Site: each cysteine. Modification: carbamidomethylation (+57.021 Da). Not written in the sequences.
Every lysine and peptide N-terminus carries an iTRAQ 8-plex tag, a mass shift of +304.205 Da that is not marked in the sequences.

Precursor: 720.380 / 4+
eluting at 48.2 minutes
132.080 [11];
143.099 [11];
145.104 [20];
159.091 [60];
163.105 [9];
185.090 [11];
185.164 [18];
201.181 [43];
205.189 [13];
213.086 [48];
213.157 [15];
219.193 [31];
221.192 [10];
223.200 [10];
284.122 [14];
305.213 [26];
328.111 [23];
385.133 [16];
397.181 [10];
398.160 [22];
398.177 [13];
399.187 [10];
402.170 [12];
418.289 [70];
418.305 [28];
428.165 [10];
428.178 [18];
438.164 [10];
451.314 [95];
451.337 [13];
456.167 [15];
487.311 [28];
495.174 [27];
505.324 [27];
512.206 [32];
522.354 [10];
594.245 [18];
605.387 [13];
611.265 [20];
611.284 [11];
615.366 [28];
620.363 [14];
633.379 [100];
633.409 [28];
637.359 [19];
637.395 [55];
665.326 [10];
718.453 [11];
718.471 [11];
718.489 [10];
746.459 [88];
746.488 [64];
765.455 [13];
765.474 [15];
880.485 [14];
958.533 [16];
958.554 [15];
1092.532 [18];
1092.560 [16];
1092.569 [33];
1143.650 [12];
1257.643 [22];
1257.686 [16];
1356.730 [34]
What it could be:
1. LSQLPDANNVVIAFPDDGAWK (confidence 0.99)
Modifications: only the fixed ones | Elemental formula: C117[13C]14H204N32[15N]2O38 | Calculated monoisotopic mass: 2877.5486 Da | Bond coverage: 13 of 20 | Protein's organism: Arachis hypogaea | Precursor neutral mass: 2877.491 Da | Residues whose order the peaks leave open: P5-D6, A7-N8, V11-F14, P15-D16, G18-A19
Fragment ions: b3 633.379, y1 451.314, b4 746.459, b1 418.289, immonium W 159.091, y2 637.395, internal PD 213.086, b10 1356.730, internal PDANN 512.206, b3-H2O 615.366, b2-H2O 487.311, b2 505.324, cleaved tag 305.213, internal PDD 328.111, y7 1092.560, internal PDDG 385.133, b9 1257.686, b6 958.554, y5 880.485, internal PDA 284.122, y2-NH3 620.363, a3 605.387, y4 765.455, b8 1143.650, internal PD-CO 185.090, a4 718.471

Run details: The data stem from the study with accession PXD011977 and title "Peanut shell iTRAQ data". Biological source: Arachis hypogaea. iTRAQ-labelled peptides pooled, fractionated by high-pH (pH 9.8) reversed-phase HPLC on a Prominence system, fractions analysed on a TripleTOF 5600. Conditions of this sample: run type: fraction series; material: shell; extract: high-pH reversed-phase peptide fraction; itraq channels: mixed treatment conditions. Digestion: trypsin. The data come from TripleTOF 5600.